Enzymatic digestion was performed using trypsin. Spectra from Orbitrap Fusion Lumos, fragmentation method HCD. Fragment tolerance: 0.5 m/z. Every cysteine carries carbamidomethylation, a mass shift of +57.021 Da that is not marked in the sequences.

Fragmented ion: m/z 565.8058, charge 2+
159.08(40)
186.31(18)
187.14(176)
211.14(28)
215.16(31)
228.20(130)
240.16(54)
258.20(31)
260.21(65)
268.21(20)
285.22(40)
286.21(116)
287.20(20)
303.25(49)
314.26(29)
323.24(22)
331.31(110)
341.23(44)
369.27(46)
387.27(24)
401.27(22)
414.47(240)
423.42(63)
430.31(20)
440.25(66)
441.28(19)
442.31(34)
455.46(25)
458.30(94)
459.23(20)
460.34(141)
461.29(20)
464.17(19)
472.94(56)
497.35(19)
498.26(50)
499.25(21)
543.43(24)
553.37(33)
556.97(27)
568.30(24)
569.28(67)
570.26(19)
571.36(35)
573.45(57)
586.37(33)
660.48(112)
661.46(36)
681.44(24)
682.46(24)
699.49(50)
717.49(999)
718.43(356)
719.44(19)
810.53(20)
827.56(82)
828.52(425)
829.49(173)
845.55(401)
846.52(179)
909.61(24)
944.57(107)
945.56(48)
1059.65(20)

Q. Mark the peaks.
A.
159.08 a2
187.14 b2
258.20 a3
260.21 y2
268.21 b3-H2O
286.21 b3
314.26 y3-NH3
331.31 y3
414.47 y8-H2O^2 or b4
423.42 y8^2
442.31 y4-H2O
460.34 y4
461.29 y4+i
472.94 y9^2
556.97 parent-H2O^2
573.45 y5
660.48 y6
661.46 y6+i
699.49 y7-H2O
717.49 y7
718.43 y7+i
827.56 y8-H2O
828.52 y8-NH3
829.49 y8-NH3+i
845.55 y8
846.52 y8+i
944.57 y9
945.56 y9+i
1059.65 y10

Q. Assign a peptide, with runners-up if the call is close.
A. ADVQGSIEAIK
Posterior probability: 99%

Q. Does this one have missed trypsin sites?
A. Missed sites: 0.